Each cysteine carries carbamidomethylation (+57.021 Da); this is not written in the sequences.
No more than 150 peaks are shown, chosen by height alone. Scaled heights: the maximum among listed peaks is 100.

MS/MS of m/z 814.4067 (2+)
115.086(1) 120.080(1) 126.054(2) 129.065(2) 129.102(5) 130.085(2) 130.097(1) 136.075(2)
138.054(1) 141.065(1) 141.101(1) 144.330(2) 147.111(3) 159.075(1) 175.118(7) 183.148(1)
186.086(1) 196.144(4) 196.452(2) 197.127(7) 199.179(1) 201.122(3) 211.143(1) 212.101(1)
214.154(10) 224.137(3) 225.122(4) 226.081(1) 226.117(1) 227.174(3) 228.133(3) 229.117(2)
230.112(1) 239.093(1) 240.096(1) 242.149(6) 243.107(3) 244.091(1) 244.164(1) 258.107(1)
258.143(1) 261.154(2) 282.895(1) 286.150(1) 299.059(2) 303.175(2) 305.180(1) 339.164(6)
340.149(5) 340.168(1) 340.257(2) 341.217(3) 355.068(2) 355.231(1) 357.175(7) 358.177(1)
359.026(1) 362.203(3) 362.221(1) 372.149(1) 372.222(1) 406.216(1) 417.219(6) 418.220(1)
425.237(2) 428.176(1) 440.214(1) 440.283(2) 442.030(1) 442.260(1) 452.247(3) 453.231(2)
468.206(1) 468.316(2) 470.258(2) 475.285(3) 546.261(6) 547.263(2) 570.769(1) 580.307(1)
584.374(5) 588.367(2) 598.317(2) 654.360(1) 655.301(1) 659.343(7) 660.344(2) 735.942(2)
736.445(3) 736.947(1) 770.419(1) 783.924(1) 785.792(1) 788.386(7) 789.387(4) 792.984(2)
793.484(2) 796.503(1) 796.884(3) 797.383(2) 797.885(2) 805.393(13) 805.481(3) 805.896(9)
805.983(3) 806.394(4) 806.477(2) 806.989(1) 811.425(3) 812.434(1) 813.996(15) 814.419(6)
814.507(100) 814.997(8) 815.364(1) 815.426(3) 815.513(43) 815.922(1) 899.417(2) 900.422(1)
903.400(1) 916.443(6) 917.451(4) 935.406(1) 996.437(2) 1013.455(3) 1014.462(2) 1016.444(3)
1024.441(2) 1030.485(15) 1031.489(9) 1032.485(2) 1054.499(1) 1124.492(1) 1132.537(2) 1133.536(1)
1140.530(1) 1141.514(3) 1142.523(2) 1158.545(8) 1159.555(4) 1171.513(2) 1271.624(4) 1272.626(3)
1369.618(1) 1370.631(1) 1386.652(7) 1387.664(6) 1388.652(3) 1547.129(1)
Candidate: QLDLQNQELENQR (very strong, 99%)
Chemical formula: C66H110N22O26
Calculated monoisotopic mass: 1626.7962 Da
Precursor error: +1.6 ppm
Matched intensity: 41%
Cleavages seen: 11 of 12
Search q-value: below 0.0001
Peaks accounted for: 175.118 (y1), 201.122 (int. LD-CO), 214.154 (a2), 224.137 (b2-H2O), 225.122 (b2-NH3), 226.081 (int. EN-H2O), 229.117 (int. LD), 230.112 (int. QE-CO), 240.096 (int. QE-H2O), 242.149 (b2), 243.107 (int. QN), 244.091 (int. EN), 258.107 (int. QE), 286.150 (y2-NH3), 303.175 (y2), 339.164 (b3-H2O), 340.149 (b3-NH3), 340.168 (b3-H2O+i), 357.175 (b3), 358.177 (b3+i), 372.149 (int. NQE), 417.219 (y3), 418.220 (y3+i), 452.247 (b4-H2O), 453.231 (b4-NH3), 470.258 (b4), 546.261 (y4), 547.263 (y4+i), 570.769 (y9-H2O(2+)), 580.307 (b5-H2O), 598.317 (b5), 659.343 (y5), 660.344 (y5+i), 788.386 (y6), 789.387 (y6+i), 805.393 (precursor-H2O(2+)), 805.896 (precursor-H2O(2+)+i), 806.394 (precursor-H2O(2+)+2i), 899.417 (y7-NH3), 900.422 (y7-NH3+i), 916.443 (y7), 917.451 (y7+i), 1013.455 (y8-NH3), 1014.462 (y8-NH3+i), 1030.485 (y8), 1031.489 (y8+i), 1032.485 (y8+2i), 1140.530 (y9-H2O), 1141.514 (y9-NH3), 1142.523 (y9-NH3+i), 1158.545 (y9), 1159.555 (y9+i), 1271.624 (y10), 1272.626 (y10+i), 1369.618 (y11-NH3), 1370.631 (y11-NH3+i), 1386.652 (y11), 1387.664 (y11+i)

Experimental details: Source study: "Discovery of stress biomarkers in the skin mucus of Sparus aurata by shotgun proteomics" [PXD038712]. The specimen is from Sparus aurata. Proteolysis was carried out with trypsin. Spectra from Q Exactive.